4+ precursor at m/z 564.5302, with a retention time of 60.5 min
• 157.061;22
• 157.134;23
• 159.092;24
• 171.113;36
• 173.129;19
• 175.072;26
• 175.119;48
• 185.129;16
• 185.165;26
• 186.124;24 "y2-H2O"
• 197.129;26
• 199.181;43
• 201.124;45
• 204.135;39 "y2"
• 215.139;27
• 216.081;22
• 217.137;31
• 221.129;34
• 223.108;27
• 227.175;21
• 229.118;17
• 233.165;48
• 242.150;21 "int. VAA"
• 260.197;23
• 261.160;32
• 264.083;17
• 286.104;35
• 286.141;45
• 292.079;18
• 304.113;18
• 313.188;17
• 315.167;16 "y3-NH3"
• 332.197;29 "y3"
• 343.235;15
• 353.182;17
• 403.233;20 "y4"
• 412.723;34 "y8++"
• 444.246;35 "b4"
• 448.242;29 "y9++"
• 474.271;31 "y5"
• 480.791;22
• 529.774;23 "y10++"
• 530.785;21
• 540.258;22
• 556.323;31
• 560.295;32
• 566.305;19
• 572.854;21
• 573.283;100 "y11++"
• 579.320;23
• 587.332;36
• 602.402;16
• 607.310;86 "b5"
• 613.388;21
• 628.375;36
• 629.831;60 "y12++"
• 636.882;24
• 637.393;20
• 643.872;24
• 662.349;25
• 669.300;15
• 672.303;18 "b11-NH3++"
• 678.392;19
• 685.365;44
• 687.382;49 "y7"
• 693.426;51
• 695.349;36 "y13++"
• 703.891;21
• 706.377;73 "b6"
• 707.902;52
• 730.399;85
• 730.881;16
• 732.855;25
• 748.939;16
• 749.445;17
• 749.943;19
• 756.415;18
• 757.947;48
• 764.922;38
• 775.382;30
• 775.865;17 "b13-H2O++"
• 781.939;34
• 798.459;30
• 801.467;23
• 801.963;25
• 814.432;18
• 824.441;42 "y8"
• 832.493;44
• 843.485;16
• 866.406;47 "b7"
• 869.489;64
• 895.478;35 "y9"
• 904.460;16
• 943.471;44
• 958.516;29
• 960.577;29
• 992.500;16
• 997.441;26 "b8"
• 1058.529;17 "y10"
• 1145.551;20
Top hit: KSDIYVC(+57.02)MISYAHNVAAQGK, 99%
Mods: carbamidomethylation on C7
Elemental formula: C98H155N27O30S2
Precursor mass error: +1.9 ppm
Share of listed intensity explained: 30%
Bond coverage: 14 of 19
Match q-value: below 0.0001
Neutral mass: 2254.092 Da
Residues the ladder does not order: K1-I4, N14-V15, G19-K20
Probably co-isolated: VADIGLAAWGR (2+), giving 171.113 = b2; 175.119 = y1; 286.141 = b3; 560.295 = y5; 730.399 = y7; 843.485 = y8; 958.516 = y9

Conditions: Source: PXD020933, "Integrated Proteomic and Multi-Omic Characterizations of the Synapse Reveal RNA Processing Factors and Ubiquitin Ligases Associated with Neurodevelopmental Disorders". The study covers Homo sapiens and Mus musculus. Recorded for this sample: strain: hiPSC-derived induced neurons; material: induced neurons; time: 3 weeks; extract: postsynaptic density fraction. Enzymatic digestion was performed using trypsin. Fragmentation was carried out by HCD, with Q Exactive as the instrument.